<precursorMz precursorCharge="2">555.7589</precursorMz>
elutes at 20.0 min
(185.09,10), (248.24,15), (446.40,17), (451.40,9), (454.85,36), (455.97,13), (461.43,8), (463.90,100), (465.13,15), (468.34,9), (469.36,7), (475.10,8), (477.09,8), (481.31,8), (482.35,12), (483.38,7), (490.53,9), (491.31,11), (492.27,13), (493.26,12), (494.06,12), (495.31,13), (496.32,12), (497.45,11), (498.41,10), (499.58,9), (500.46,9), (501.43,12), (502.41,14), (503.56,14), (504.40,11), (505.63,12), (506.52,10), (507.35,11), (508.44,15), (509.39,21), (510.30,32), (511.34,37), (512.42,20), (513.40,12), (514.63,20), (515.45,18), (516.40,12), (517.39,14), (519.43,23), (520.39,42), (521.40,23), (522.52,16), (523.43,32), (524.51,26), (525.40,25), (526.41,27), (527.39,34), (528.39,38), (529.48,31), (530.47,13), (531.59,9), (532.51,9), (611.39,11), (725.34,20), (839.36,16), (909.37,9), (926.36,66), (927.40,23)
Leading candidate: ALSNNM(ox)SETK, probability 0.99
PTMs: oxidation on M6; Elemental formula: C43H75N13O19S; Error: +0.9 ppm; Matched intensity: 29%; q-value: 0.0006; Taxon: Trypanosoma cruzi; Precursor neutral mass: 1109.503 Da; Stretches of unproven order: M6-E8, T9-K10
Fragment ions: 248.24 (y2), 611.39 (y5), 725.34 (y6), 839.36 (y7), 926.36 (y8), 463.90 (y8^2), 520.39 (y9^2), 185.09 (b2), 909.37 (y8-17), 454.85 (y8-18^2), 927.40 (y8 isotope)

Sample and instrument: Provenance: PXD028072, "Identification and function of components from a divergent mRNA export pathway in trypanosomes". Sample organism: Trypanosoma cruzi Dm28c. Sample conditions: strain: Dm28c; treatment: pull-down bait TcSub2. The peptides come from proteins digested with trypsin. The data come from LTQ Orbitrap XL ETD. Low-resolution MS/MS; allow 0.5 m/z on fragment masses.